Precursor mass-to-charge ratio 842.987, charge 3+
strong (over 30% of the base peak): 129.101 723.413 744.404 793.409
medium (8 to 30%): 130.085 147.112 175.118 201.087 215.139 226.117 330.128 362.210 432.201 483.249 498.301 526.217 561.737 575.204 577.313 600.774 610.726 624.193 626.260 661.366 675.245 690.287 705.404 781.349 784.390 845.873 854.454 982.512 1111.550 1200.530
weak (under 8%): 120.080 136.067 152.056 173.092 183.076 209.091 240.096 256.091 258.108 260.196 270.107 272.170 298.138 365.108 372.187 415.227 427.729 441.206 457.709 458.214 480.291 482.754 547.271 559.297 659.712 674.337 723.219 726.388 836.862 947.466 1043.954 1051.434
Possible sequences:
* KNES(+79.97)S(+79.97)DEIS(+79.97)DAEQMPQHTLK, probability 95%
Modifications: phosphorylation on S4, phosphorylation on S5 and phosphorylation on S9; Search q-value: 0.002; From protein: Chromodomain-helicase-DNA-binding protein 9 (CHD9, Q3L8U1)
Annotated peaks:
147.112: y1
260.196: y2
498.301: y4
723.413: y6
362.210: y6^2
854.454: y7
427.729: y7^2
982.512: y8
1111.550: y9
372.187: b3
129.101: y1-H2O
130.085: y1-NH3
480.291: y4-H2O
705.404: y6-H2O
482.754: y8-H2O^2
483.249: y8-NH3^2
547.271: y9-H2O^2
226.117: b2-NH3
441.206: b4-H3PO4
624.193: b10-H3PO4^2
659.712: b11-H3PO4^2

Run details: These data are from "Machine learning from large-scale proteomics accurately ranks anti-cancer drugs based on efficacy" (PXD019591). The material is from Homo sapiens. Urea lysis, trypsin digestion, Oasis HLB desalting, TiO2 phosphopeptide enrichment; LC-MS/MS on Dionex UltiMate 3000 with Q Exactive Plus, 60 min gradient, data-dependent HCD acquisition. Conditions of this sample: material: cancer cell line. Proteolysis: trypsin. Mass spectrometer: Q Exactive Plus.